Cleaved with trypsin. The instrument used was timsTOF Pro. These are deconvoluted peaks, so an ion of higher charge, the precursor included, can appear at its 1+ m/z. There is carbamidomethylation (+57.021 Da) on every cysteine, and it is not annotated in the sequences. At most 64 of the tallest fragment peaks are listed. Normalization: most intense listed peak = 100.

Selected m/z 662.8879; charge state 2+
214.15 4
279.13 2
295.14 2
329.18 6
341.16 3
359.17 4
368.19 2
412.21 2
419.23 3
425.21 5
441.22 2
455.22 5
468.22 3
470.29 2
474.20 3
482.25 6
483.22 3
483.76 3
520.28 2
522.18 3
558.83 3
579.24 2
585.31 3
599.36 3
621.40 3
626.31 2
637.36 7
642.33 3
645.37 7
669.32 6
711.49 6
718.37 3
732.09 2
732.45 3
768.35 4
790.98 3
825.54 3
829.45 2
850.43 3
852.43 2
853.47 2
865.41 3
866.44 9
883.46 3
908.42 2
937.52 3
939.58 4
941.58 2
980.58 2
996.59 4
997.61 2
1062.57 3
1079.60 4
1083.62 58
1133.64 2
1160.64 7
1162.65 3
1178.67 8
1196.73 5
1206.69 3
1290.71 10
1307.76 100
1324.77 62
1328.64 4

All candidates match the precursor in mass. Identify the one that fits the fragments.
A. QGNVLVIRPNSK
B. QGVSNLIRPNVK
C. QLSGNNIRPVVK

Answer: C

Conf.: 0.99
Ion assignments: {"214.15": "a(2)", "329.18": "b(3)", "368.19": "b(4)-H2O", "470.29": "y(8)²⁺", "482.25": "b(9)-NH3²⁺", "483.22": "b(5)-NH3", "711.49": "y(6)", "825.54": "y(7)", "866.44": "b(8)-NH3", "883.46": "b(8)", "939.58": "y(8)", "996.59": "y(9)", "1062.57": "b(10)-NH3", "1079.60": "b(10)", "1083.62": "y(10)", "1160.64": "b(11)-H2O", "1178.67": "b(11)", "1196.73": "y(11)", "1324.77": "precursor"}